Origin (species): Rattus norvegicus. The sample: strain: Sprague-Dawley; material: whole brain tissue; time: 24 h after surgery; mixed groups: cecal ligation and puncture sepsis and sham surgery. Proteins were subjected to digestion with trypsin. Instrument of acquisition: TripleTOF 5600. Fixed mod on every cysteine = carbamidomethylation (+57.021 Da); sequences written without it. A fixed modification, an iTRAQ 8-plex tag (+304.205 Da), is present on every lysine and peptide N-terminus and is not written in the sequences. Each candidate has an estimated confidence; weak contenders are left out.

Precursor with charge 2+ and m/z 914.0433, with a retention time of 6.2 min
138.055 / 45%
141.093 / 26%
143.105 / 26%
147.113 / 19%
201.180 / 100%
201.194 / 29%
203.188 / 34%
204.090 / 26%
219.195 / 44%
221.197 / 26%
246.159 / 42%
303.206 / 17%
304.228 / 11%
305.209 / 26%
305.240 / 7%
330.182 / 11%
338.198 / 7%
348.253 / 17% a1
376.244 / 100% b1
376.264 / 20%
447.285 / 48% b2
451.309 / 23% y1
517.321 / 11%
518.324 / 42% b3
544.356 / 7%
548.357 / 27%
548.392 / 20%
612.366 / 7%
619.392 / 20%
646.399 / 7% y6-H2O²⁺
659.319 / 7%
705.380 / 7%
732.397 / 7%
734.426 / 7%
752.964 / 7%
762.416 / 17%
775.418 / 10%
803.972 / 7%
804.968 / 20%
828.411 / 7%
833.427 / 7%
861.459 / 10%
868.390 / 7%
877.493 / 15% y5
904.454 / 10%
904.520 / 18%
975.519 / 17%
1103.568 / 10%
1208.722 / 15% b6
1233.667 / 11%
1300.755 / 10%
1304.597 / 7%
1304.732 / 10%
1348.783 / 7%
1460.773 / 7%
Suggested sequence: AAAKEEAPK (98%)
Formula: C60[13C]21H139N20[15N]3O23 | Theoretical neutral mass: 1826.1030 Da | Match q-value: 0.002 | Species: Rattus norvegicus | Stretches of unproven order: A7-P8